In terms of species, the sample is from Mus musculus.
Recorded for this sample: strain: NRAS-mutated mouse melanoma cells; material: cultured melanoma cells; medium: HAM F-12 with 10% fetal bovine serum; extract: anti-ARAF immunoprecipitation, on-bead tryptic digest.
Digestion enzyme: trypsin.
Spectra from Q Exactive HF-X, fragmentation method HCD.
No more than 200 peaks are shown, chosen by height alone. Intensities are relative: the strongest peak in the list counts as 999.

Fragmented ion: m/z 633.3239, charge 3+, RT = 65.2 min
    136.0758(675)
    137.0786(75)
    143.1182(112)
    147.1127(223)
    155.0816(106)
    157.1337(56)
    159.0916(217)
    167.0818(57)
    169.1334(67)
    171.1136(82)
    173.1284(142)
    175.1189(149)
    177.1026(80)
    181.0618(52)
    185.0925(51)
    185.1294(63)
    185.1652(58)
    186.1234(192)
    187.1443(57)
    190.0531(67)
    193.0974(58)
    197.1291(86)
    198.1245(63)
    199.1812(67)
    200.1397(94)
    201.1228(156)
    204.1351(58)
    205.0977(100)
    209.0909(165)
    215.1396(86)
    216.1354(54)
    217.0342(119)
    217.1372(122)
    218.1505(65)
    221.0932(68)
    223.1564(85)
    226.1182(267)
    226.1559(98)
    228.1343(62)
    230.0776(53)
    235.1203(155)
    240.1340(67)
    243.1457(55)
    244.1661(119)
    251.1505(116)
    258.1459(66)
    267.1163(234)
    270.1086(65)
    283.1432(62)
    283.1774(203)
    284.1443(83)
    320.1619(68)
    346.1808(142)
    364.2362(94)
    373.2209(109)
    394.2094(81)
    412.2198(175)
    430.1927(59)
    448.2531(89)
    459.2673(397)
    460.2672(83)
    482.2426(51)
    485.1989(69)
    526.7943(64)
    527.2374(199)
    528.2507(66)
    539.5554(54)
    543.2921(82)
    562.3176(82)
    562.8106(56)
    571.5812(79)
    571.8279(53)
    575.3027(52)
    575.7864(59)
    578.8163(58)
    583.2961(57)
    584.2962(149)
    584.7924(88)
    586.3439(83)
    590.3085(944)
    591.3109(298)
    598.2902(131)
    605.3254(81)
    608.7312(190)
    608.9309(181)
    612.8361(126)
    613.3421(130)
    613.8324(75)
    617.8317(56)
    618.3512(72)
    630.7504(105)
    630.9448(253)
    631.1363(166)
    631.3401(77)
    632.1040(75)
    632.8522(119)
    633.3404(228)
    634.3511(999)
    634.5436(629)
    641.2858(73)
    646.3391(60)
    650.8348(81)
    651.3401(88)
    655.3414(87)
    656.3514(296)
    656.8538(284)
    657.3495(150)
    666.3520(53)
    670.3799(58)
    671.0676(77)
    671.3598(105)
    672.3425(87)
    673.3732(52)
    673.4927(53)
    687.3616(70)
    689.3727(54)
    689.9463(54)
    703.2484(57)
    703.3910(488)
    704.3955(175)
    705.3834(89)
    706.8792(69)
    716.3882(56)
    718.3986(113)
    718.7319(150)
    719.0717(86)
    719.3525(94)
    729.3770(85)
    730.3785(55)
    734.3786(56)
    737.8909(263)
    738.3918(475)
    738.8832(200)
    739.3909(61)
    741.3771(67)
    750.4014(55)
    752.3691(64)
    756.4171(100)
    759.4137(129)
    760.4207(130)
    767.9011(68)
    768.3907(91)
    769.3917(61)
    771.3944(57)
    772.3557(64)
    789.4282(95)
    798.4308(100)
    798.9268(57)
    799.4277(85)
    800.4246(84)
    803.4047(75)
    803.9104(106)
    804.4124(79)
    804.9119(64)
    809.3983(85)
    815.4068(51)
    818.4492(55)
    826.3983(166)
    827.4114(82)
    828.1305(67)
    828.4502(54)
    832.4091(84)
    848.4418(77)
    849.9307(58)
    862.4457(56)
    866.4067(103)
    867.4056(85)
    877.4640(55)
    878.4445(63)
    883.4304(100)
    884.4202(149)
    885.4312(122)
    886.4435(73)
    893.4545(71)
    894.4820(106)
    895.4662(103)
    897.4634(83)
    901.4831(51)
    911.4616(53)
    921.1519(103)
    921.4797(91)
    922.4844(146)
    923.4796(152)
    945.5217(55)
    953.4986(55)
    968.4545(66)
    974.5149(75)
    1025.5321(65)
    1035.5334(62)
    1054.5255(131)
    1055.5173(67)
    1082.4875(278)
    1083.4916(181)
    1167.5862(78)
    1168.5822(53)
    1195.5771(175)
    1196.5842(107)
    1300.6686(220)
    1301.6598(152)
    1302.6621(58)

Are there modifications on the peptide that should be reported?
No reportable modification.

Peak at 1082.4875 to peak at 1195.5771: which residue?
The residue matching the gap of 113.0896 is leucine or isoleucine (L/I), residue mass 113.0841.

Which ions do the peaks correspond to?
175.1189 (y1 +R), 346.1808 (y3 +NG), 459.2673 (y4 +L), 590.3085 (y5 +M), 703.3910 (y6 +L), 1300.6686 (y12), 650.8348 (y12²⁺), 767.9011 (y14²⁺ +PH), 201.1228 (b2 +LS), 598.2902 (b5 +YPH), 752.3691 (b7 +PG), 968.4545 (b9 +TD), 1082.4875 (b10 +N), 1195.5771 (b11 +L), 884.4202 (y16-NH3²⁺), 768.3907 (b14-NH3²⁺), 173.1284 (a2), 1167.5862 (a11), 485.1989 (int(PGTDN)), 136.0758 (imm Y), 137.0786 (imm Y M+1), 460.2672 (y4 M+1), 591.3109 (y5 M+1), 651.3401 (y12²⁺ M+1), 704.3955 (y6 M+1), 1083.4916 (b10 M+1), 1168.5822 (a11 M+1), 1196.5842 (b11 M+1)

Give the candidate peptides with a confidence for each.
LSYPHPGTDNLLMLNGR, probability 99%